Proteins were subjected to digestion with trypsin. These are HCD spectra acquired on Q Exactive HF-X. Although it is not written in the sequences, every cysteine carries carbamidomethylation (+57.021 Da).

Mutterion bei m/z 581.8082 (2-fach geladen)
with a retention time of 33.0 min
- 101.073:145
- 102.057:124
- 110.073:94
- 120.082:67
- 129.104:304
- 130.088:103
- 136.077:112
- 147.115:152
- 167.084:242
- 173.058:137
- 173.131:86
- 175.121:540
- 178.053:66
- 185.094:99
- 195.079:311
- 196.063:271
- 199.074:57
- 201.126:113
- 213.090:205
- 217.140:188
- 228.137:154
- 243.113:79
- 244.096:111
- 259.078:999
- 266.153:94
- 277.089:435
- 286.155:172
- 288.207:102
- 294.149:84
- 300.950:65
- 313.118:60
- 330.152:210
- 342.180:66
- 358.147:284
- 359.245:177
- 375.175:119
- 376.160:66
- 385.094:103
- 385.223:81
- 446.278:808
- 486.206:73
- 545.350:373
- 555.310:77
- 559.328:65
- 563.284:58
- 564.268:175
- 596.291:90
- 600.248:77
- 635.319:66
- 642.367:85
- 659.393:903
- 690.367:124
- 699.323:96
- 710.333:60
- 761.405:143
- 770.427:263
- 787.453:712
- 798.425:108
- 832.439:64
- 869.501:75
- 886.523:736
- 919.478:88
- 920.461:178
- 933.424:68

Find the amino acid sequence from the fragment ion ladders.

The precursor has m/z 581.8082 and charge 2+, which gives a neutral mass of 1161.602 Da.

From a start of water plus a proton (19.018), the y ions read from the C-terminal end:
y1 175.121: +156.103 = R
y2 288.207: +113.086 = L/I
y3 359.245: +71.038 = A
y4 446.278: +87.033 = S
y5 545.350: +99.072 = V
y6 659.393: +114.043 = N
y7 787.453: +128.060 = Q
y8 886.523: +99.070 = V
MH+ - last y ion: 276.09 = a gap that could be E + M(+15.99)

b series from the N-terminal end, starting value H+ (1.007):
b2 277.089: +276.082 = a gap that could be E + M(+15.99)
b3 376.160: +99.071 = V

Partial sequence: <276.082>VQNVSALR. Each L may be isoleucine.

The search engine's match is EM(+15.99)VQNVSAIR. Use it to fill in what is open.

EM(+15.99) weighs 276.078, for the gap of 276.082.
The peptide's calculated mass is 1161.581 Da.

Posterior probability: 99%
Labelled peaks: [(101.073, "immonium Q"), (102.057, "a1+"), (175.121, "y1+"), (213.090, "b2-CH4SO+"), (228.137, "internal VQ"), (243.113, "internal QN"), (259.078, "b2-H2O+"), (277.089, "b2+"), (288.207, "y2+"), (342.180, "internal VQN"), (358.147, "b3-H2O+"), (359.245, "y3+"), (375.175, "internal M(+15.99)VQ"), (376.160, "b3+"), (385.223, "y7-H2O++"), (446.278, "y4+"), (486.206, "b4-H2O+"), (545.350, "y5+"), (600.248, "b5-H2O+"), (642.367, "y6-NH3+"), (659.393, "y6+"), (699.323, "b6-H2O+"), (770.427, "y7-NH3+"), (787.453, "y7+"), (869.501, "y8-NH3+"), (886.523, "y8+")]